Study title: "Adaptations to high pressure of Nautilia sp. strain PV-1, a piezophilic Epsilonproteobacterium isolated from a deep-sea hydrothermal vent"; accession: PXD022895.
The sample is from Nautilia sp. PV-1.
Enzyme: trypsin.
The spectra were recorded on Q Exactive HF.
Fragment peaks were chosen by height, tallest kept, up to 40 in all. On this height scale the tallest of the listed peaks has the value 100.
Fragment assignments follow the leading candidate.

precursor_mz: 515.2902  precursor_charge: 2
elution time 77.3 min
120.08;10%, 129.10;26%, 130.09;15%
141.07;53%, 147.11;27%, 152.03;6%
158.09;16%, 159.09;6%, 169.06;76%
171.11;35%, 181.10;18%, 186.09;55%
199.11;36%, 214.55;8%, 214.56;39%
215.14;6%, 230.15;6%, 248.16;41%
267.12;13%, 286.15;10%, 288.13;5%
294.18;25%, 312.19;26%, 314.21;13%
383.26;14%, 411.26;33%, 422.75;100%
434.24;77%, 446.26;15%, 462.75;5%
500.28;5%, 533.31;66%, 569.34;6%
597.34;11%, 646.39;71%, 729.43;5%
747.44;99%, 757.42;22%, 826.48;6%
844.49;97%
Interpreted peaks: {"147.11": "y1 +K", "248.16": "y2 +T", "434.24": "y3 +W", "533.31": "y4 +V", "646.39": "y5 +I", "747.44": "y6 +T", "844.49": "y7 +P", "422.75": "y7(2+)", "186.09": "b2 +AN", "129.10": "y1-18", "130.09": "y1-17", "230.15": "y2-18", "729.43": "y6-18", "826.48": "y7-18", "169.06": "b2-17", "158.09": "a2", "171.11": "int(PT-28)", "181.10": "int(PT-18)", "199.11": "int(PT)", "215.14": "int(TI)", "286.15": "int(VW)", "288.13": "int(WT)", "294.18": "int(PTI-18)", "312.19": "int(PTI)", "314.21": "int(TIV)", "411.26": "int(PTIV)", "500.28": "int(TIVW)", "597.34": "int(PTIVW)", "159.09": "imm W"}
Leading candidate: ANPTIVWTK 99%
Calculated mass: 1028.5655 Da | Error: +0.4 ppm | Intensity explained: 84% | Neutral mass: 1028.566 Da | Order taken from the database: A1-N2